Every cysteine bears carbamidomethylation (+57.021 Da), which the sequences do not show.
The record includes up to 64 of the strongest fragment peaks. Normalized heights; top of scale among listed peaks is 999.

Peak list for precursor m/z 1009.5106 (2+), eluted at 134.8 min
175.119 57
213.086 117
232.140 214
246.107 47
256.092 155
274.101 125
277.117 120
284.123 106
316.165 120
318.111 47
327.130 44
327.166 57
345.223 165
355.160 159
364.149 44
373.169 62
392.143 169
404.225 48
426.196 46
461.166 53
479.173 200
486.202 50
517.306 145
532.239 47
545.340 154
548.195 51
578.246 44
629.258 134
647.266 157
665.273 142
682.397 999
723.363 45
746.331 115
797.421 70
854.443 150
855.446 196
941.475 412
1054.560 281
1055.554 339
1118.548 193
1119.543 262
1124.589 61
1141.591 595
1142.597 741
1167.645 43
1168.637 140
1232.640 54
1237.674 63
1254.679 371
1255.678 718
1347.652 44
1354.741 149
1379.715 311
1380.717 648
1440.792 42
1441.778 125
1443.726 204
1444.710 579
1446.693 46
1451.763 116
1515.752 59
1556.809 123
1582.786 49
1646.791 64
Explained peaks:
* 175.119 = y1+ +R
* 232.140 = y2+ +G
* 345.223 = y3+ +I
* 545.340 = y5+ +SI
* 682.397 = y6+ +H
* 797.421 = y7+ +D
* 854.443 = y8+ +G
* 941.475 = y9+ +S
* 1054.560 = y10+ +L
* 1141.591 = y11+ +S
* 1254.679 = y12+ +I
* 1440.792 = y14+ +SV
* 578.246 = b5+
* 665.273 = b6+ +S
* 316.165 = b3-H2O+
* 647.266 = b6-H2O+
* 746.331 = b7-H2O+
* 364.149 = SFE internal
* 373.169 = LSGD internal
* 392.143 = FED internal
* 479.173 = SFED internal
* 1142.597 = y11+ M+1
Top candidate: VSFEDSVISLSGDHSIIGR
Probability: 99%
Mods: none | Chemical formula: C87H140N24O31 | Theoretical neutral mass: 2017.0116 Da | Precursor mass error: -2.5 ppm | Explained intensity: 46% | Neutral mass: 2017.007 Da

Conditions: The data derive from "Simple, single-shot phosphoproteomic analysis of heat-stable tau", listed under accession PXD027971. Species listed for the study: Macaca mulatta and Rattus norvegicus. Experimental condition: material: dorsolateral prefrontal cortex; time: 7 years of age; age group: young; extract: heat-stable fraction, total lysate (unenriched). Protein cleavage by trypsin. The mass spectrometer used for acquisition was Q Exactive.